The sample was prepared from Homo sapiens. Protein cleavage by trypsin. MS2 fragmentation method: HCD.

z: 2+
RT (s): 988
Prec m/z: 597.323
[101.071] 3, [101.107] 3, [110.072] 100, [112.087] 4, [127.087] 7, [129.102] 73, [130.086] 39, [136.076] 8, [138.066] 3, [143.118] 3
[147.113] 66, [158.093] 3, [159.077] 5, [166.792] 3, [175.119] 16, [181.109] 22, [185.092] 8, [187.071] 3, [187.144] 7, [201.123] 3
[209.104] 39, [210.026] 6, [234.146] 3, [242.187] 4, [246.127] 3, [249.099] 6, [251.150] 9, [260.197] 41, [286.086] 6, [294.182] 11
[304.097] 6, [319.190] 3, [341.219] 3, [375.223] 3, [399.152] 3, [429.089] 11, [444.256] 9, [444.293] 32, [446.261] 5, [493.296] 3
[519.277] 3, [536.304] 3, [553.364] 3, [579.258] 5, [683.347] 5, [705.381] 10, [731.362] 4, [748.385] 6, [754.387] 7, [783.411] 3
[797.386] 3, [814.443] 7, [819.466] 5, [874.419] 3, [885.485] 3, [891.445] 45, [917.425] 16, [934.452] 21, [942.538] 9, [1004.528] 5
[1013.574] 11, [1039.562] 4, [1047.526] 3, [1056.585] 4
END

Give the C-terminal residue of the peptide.
Lysine (K).

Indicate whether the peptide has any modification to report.
Reportable modification: yes; carbamylation on the N-terminus.

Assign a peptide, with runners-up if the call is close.
[Carbamyl]-HAKRPDADLK (prob. 99%)

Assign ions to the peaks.
101.11: imm K, 110.07: imm H, 112.09: imm R-NH3, 129.10: y1-H2O, 130.09: y1-NH3, 147.11: y1, 159.08: int DA-CO, 187.07: int DA, 242.19: y2-H2O, 260.20: y2, 375.22: y3, 399.15: int PDAD, 446.26: y4, 519.28: b4-NH3, 536.30: b4, 731.36: b6-NH3, 748.39: b6, 814.44: y7, 917.43: b8-NH3, 934.45: b8, 942.54: y8, 1013.57: y9, 1047.53: b9

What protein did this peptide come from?
Calnexin (CANX, P27824), residues 218 to 227.